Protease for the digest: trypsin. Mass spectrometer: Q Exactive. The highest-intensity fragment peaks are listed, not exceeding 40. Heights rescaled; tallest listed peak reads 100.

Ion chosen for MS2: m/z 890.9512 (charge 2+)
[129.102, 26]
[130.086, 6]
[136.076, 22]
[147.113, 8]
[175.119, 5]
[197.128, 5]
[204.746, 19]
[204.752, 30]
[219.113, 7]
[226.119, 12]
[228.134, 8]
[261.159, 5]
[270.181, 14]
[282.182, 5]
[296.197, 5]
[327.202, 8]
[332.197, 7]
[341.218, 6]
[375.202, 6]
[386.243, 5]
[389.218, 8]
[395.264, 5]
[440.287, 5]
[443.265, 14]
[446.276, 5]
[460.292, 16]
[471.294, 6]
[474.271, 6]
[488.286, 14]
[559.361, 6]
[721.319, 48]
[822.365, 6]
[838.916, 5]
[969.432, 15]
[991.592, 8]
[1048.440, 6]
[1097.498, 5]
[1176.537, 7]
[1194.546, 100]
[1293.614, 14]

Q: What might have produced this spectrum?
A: GVLFAVPGAFTPTC[Carbamidomethyl]SEK (almost certain)

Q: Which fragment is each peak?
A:
129.102,a2+
130.086,y1-NH3+
147.113,y1+
197.128,internal VP
219.113,internal FA
226.119,internal PGA
261.159,internal LF
270.181,b3+
332.197,internal LFA
460.292,a5+
488.286,b5+
721.319,y6+
822.365,y7+
969.432,y8+
1097.498,y10+
1176.537,y11-H2O+
1194.546,y11+
1293.614,y12+

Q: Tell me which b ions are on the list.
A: b3 and b5.

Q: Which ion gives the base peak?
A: The peak at m/z 1194.546 is y11+: the last 11 residues (PGAFTPTCSEK), charge 1+.

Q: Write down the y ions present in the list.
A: y1, y6, y7, y8, y10, y11 and y12.